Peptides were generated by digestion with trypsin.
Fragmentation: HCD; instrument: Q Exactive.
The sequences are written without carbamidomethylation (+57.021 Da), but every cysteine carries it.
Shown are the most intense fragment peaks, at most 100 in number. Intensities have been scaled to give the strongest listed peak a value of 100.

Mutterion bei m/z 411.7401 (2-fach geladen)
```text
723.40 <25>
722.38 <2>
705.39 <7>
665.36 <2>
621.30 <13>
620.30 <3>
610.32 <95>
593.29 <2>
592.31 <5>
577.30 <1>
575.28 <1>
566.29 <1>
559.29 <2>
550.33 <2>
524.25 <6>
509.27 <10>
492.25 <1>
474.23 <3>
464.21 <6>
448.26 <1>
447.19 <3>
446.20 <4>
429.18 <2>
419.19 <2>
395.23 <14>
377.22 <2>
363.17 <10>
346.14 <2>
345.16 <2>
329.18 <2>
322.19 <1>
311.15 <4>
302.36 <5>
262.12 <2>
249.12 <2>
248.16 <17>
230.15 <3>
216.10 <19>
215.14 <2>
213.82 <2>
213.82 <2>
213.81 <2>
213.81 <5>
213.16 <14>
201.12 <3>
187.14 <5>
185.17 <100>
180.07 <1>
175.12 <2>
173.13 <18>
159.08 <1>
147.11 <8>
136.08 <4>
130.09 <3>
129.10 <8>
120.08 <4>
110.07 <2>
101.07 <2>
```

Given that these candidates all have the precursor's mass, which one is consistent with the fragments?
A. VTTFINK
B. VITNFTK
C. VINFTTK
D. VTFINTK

Which one? B, VITNFTK. Ion matches (b and y): 3 for A, 7 for B, 5 for C and 4 for D.

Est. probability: 0.99
Ion assignments: Imm-F 120.08, y1-18 129.10, y1-17 130.09, y1 147.11, a2 185.17, IT-28 internal 187.14, b2 213.16, IT internal 215.14, TN internal 216.10, y2-18 230.15, y2 248.16, FT internal 249.12, NF internal 262.12, ITN internal 329.18, TNF-18 internal 345.16, TNF internal 363.17, y3-18 377.22, y3 395.23, TNFT internal 464.21, y4-17 492.25, y4 509.27, y5-18 592.31, y5-17 593.29, y5 610.32, y6-18 705.39, y6 723.40